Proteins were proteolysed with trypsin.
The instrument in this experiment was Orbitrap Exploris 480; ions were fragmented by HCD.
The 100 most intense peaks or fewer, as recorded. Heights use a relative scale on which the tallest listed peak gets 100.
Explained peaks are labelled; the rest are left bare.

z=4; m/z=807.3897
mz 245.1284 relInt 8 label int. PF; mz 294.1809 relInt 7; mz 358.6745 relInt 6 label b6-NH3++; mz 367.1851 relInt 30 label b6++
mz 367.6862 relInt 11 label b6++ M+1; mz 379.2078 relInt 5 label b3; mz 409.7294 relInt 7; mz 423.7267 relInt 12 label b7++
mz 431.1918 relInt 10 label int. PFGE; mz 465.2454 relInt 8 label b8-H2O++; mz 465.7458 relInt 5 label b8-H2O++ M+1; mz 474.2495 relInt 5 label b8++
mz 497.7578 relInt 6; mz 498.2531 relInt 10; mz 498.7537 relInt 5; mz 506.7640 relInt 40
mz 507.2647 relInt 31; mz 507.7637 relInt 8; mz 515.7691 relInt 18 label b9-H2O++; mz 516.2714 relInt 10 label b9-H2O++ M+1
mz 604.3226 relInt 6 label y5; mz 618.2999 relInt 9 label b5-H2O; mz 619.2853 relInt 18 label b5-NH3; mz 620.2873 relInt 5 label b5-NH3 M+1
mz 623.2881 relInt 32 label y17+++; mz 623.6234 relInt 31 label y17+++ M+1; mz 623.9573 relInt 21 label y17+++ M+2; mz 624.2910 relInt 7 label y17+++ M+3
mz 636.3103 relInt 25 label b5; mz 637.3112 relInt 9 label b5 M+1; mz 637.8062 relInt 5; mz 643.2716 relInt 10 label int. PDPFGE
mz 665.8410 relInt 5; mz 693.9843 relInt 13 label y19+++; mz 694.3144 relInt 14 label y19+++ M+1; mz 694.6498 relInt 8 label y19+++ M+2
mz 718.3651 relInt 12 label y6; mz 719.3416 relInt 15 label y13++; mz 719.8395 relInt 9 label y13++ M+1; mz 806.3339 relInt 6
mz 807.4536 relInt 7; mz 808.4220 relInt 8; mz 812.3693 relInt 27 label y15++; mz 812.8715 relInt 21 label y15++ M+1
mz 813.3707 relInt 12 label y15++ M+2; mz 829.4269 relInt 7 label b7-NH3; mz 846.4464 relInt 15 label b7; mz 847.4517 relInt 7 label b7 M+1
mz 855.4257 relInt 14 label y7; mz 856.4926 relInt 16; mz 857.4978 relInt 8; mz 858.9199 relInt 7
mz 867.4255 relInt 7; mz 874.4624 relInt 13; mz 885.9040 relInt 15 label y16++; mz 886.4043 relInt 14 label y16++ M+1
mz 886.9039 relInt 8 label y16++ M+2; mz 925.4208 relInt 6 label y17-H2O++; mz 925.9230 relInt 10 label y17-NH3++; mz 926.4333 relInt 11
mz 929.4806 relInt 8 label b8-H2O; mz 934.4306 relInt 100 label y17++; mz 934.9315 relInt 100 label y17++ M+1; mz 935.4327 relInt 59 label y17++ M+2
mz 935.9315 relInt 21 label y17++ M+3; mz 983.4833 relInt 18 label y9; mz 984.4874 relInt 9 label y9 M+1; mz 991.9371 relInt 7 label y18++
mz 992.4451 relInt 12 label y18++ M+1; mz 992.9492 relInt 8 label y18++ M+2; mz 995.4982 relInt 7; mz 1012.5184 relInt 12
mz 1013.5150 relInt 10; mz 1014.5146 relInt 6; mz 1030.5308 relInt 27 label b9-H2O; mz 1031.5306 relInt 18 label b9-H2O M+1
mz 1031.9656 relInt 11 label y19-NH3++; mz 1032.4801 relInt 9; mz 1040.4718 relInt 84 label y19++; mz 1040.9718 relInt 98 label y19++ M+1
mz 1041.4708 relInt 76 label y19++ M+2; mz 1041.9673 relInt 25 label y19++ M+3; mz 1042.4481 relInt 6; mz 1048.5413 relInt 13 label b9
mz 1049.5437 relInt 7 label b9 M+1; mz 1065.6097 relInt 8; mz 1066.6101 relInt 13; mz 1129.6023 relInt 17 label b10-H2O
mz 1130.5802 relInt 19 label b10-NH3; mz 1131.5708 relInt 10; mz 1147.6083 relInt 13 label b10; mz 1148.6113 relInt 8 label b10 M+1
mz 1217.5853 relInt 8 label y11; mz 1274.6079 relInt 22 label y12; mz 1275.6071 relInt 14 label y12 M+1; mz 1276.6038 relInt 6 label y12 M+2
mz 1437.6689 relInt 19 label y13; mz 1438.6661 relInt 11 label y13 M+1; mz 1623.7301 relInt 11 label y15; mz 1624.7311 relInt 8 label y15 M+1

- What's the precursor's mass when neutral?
  The m/z less the proton mass (1.00728), all multiplied by 4, is 3225.530 Da.

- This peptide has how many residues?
  A total of 29 residues.

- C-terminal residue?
  Arginine (R)

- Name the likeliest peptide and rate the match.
  QHLQEPLTTVPDPFGEYGSFGAHNNAMLR (prob. 99%)

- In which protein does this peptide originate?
  Lysine--tRNA ligase (lysS, A1B1N2), residues 101 to 129.

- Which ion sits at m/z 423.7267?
  m/z 423.7267 = b7++; the first 7 residues (QHLQEPL), charge 2+.

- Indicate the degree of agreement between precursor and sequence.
  Taking 807.3898 as the calculated m/z, the error equals -0.2 ppm.

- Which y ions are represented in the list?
  y5, y6, y7, y9, y11, y12, y13, y15, y16, y17, y18 and y19.